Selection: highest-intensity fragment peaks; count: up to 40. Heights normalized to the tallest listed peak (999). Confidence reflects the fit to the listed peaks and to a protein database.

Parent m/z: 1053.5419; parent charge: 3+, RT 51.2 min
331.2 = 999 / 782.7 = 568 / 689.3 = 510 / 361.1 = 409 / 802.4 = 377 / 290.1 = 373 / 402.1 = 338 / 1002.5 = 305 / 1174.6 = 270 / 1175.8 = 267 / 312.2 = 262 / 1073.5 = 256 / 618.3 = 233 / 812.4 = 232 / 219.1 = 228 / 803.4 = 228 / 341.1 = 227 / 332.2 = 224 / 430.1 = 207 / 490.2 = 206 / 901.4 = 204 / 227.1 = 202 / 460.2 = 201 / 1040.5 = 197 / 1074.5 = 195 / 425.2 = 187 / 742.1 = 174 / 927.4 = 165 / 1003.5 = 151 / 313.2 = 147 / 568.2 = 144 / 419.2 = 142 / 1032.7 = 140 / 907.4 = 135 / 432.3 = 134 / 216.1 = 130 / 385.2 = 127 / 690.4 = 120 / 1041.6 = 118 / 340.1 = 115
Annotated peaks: 812.4 (y7), 927.4 (y8), 1040.5 (y9), 782.7 (y14^2), 219.1 (b2), 290.1 (b3), 460.2 (b5), 689.3 (b8), 901.4 (b10), 742.1 (b15^2), 361.1 (b4 or y3), 690.4 (b8 iso1), 1041.6 (y9 iso1)
Match: AM(+15.99)AAVGGDPDKINPEIPVDLVIDHSVQVDK
Estimated confidence: 90%
Theoretical neutral mass: 3157.5965 Da | Error: +2.3 ppm | Bond coverage: 10 of 29 | Source protein: Aconitate hydratase A (citB, P09339) | Organism: Bacillus subtilis | Observed mass: 3157.604 Da | Residues the ladder does not order: A1-M2, A4-V5, G6-D8, P9-D10, K11-E15, P17-V21, H24-K30

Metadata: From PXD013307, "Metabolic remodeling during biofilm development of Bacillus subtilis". In terms of species, the sample is from Bacillus subtilis subsp. subtilis NCIB 3610 = ATCC 6051 = DSM 10. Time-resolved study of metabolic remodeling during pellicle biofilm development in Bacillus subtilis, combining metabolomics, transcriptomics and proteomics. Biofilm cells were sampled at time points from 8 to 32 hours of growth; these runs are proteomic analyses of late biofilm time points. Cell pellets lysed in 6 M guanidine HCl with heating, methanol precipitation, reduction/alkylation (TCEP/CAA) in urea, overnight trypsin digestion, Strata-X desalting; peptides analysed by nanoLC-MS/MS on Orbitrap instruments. Conditions of this sample: strain: NCIB 3610; material: pellicle biofilm cells; time: 32 h. The digestion used trypsin. Ion dissociation was performed by HCD. Fragment m/z values are accurate only to about 0.5.